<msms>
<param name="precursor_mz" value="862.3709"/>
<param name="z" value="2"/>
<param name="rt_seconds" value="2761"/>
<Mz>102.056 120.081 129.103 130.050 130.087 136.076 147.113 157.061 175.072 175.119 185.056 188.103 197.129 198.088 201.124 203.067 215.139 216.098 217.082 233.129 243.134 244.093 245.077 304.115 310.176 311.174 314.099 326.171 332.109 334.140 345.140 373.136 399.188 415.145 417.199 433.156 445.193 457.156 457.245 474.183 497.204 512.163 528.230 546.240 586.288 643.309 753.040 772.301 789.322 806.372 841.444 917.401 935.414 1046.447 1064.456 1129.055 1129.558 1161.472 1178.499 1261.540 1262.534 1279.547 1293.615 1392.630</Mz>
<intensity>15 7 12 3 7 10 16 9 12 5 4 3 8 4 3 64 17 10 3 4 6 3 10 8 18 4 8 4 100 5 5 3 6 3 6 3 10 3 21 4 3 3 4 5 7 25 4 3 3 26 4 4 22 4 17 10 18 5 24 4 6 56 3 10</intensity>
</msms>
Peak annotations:
147.113: y1 +K
310.176: y2 +Y
457.245: y3 +F
586.288: y4 +E
643.309: y5 +G
806.372: y6 +Y
935.414: y7 +E
1064.456: y8 +E
1178.499: y9 +N
1279.547: y10 +T
1392.630: y11 +I
203.067: b2 +SD
332.109: b3 +E
445.193: b4 +I
546.240: b5 +T
789.322: b7 +NE
129.103: y1-H2O
130.087: y1-NH3
917.401: y7-H2O
1046.447: y8-H2O
1161.472: y9-NH3
1261.540: y10-H2O
185.056: b2-H2O
314.099: b3-H2O
528.230: b5-H2O
772.301: b7-NH3
175.072: a2
304.115: a3
417.199: a4
188.103: internal TN-CO
197.129: internal IT-H2O
198.088: internal TN-H2O
215.139: internal IT
216.098: internal TN
217.082: internal DE-CO
243.134: internal EI
244.093: internal NE
245.077: internal DE
334.140: internal GEF
345.140: internal TNE
373.136: internal NEE
474.183: internal TNEE
497.204: internal YGEF
102.056: immonium E
120.081: immonium F
136.076: immonium Y
Candidate peptides: {"SDEITNEEYGEFYK": "99%"}
PTMs: none
Calculated monoisotopic mass: 1722.7261 Da
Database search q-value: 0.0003
Source protein: Heat shock protein HSP 90-alpha-like (LOC116301725, A0A6P8IJR4)

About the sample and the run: Sample organism: Actinia fragacea. Recorded for this sample: extract: SDT buffer protein extract, trypsin digest. Protease: trypsin. Run on Q Exactive HF, fragmented with HCD.